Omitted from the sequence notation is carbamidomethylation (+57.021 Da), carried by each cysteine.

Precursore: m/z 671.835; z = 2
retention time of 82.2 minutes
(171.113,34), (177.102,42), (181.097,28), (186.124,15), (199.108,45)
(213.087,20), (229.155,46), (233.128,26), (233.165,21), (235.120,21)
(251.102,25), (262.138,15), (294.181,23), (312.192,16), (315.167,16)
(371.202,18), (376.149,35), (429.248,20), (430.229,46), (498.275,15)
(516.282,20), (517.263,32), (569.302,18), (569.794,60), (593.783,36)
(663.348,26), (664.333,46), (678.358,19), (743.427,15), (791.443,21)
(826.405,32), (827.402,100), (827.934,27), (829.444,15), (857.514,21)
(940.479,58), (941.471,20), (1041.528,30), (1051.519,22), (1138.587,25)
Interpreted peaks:
262.138 y2
430.229 y4
517.263 y5
664.333 y6
827.402 y7
940.479 y8
1041.528 y9
1138.587 y10
569.794 y10^2
516.282 b5
826.405 b7
315.167 y3-H2O
498.275 b5-H2O
177.102 a2
171.113 int(PT-CO)
181.097 int(PT-H2O)
199.108 int(PT)
294.181 int(PTI-H2O)
312.192 int(PTI)
Ranked matches:
  GFPTIYFSPAN[Deamidated]K (high, 98%)
Molecular formula: C65H91N13O18
Protein match: Protein disulfide-isomerase A3 (PDIA3, P38657)
Organism: Bos taurus
Measured neutral mass: 1341.655 Da
Residues the ladder does not order: G1-F2, P9-A10, N11-K12

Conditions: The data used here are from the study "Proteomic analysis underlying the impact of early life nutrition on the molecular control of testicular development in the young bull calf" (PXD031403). Source organism: Bos taurus. Sample conditions: material: testes parenchyma. Proteins were cut into peptides with trypsin. Precursors were fragmented using HCD; instrument: Q Exactive.